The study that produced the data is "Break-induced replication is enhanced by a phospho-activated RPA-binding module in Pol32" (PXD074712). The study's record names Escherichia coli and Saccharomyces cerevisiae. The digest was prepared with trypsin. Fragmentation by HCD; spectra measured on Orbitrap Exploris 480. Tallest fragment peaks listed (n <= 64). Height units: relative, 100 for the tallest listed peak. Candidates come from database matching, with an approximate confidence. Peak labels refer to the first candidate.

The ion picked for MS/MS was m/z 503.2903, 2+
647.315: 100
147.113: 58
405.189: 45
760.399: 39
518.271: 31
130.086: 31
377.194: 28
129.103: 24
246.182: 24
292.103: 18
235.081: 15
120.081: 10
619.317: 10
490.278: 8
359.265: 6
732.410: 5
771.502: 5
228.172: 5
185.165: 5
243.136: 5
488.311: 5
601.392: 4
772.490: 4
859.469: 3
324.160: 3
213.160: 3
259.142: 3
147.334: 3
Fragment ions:
129.103 y1-18
130.086 y1-17
147.113 y1
185.165 internal IV-28
213.160 internal IV
228.172 y2-18
243.136 internal IE
246.182 y2
324.160 b5(2+)
359.265 y3
377.194 a3
405.189 b3
488.311 y4
490.278 a4
518.271 b4
601.392 y5
647.315 b5
732.410 a6
760.399 b6
859.469 b7
Proposed sequence: TRM[Oxidation]IEIVK
P(correct): 0.99
PTMs: oxidation on M3; Theoretical neutral mass: 1004.5689 Da; Precursor mass error: -2.8 ppm; Share of listed intensity explained: 87%; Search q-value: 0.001; Protein match: 25S rRNA (cytosine(2870)-C(5))-methyltransferase (NOP2, P40991); Location: 202-209; Taxon: Saccharomyces cerevisiae; Measured neutral mass: 1004.566 Da; Order not fixed by the main ion series: T1-M3